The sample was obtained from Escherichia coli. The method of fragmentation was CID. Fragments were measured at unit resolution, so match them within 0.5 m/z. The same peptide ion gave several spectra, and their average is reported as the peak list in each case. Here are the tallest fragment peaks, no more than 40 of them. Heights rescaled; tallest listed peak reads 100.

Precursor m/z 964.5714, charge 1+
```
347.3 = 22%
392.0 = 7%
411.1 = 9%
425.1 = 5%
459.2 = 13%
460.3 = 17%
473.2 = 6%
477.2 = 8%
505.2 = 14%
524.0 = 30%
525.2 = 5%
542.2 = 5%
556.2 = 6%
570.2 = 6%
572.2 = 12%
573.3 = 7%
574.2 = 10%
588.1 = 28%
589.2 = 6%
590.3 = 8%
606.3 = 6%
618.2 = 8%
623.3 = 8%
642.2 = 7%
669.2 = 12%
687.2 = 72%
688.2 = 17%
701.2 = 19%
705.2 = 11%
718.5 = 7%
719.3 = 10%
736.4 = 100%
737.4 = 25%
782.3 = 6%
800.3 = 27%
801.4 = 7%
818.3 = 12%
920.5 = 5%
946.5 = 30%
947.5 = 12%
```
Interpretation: LDLYITVK
Conf.: confident, 99%
Close rivals: none found
PTMs: none
Molecular formula: C46H77N9O13
Explained intensity: 45%
Bonds covered: 6 of 7
Labelled peaks:
m/z 347.3: y3
m/z 460.3: y4
m/z 623.3: y5
m/z 736.4: y6
m/z 505.2: b4
m/z 719.3: b6
m/z 818.3: b7
m/z 800.3: b7-H2O
m/z 477.2: a4
m/z 946.5: prec-H2O
m/z 737.4: y6+i
m/z 801.4: b7-H2O+i